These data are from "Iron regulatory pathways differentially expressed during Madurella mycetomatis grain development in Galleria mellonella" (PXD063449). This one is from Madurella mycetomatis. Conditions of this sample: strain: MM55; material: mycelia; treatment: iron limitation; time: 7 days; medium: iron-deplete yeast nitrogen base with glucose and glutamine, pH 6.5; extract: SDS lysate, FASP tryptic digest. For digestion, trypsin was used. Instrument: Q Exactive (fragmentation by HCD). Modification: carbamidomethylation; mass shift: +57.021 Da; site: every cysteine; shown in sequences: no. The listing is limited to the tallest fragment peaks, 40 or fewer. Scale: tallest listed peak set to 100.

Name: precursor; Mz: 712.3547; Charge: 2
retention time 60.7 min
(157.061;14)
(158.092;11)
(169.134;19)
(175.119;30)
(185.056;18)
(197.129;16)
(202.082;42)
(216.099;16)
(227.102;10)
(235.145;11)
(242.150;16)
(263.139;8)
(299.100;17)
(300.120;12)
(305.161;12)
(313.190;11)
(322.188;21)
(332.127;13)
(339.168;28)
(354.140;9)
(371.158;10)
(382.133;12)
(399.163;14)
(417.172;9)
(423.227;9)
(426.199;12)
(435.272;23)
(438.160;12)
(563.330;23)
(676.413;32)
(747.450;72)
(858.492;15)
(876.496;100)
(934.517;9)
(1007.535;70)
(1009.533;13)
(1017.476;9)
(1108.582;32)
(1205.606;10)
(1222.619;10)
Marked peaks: 175.12 = y1 +R, 322.19 = y2 +F, 435.27 = y3 +L, 563.33 = y4 +Q, 676.41 = y5 +L, 747.45 = y6 +A, 876.50 = y7 +E, 1007.54 = y8 +M, 1108.58 = y9 +T, 1222.62 = y10 +N, 202.08 = b2 +SN, 417.17 = b4 +NT, 158.09 = y1-NH3, 305.16 = y2-NH3, 1205.61 = y10-NH3, 185.06 = b2-NH3, 299.10 = b3-NH3, 399.16 = b4-H2O, 216.10 = internal NT, 242.15 = internal LQ, 313.19 = internal ALQ, 332.13 = internal MEA
Assignment: SNNTMEALQLFR 99%
Elemental formula: C60H98N18O20S; Calculated mass: 1422.6925 Da; Mass error: +1.6 ppm; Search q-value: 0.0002; From protein: Cell division control protein 48 (MMYC01_207717, A0A175VYV0); Protein's organism: Madurella mycetomatis; Cleavage: one end was not made by the enzyme; Order taken from the database: S1-N2